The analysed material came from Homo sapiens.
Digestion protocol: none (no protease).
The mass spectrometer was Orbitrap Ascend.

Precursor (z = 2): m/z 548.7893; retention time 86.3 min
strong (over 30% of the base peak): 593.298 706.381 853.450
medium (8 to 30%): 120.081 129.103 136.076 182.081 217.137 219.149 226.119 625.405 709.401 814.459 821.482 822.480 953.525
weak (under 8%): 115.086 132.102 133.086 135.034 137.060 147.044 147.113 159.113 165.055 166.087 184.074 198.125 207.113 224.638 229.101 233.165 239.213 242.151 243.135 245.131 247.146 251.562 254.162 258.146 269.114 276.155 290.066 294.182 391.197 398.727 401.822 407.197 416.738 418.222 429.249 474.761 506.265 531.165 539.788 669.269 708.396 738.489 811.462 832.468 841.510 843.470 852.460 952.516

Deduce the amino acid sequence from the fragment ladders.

Precursor record: m/z 548.7893 | charge 2+ | neutral mass 1095.564 Da.

y series from the C-terminal end, starting value H2O + H+ (19.018):
y1 147.113: +128.095 = K
y2 276.155: +129.042 = E
y3 407.197: +131.042 = M
y4 506.265: +99.068 = V
y5 593.298: +87.033 = S
y6 706.381: +113.083 = L/I
y7 853.450: +147.069 = F
y8 952.516: +99.066 = V
Interval from the last y ion to the full peptide (MH+): 144.06 = tentatively G + S, order unknown

Putting the steps together: <144.06>VFLSVMEK. This is not a full sequence. Read L as L or I.

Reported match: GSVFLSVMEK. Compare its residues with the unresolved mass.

144.06 Da is GS, whose residues add up to 144.053.
Peptide mass: 1095.563 Da (calculated).

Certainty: confident, 99%
Assigned peaks: y1 147.113, y2 276.155, y3 407.197, y4 506.265, y5 593.298, y6 706.381, y7 853.450, y8 952.516, b4 391.197, y1-H2O 129.103, y2-H2O 258.146, y7-H2O^2+ 418.222, b3-H2O 226.119, p-H2O^2+ 539.788, internal-VF-CO 219.149, internal-VF 247.146, F immonium 120.081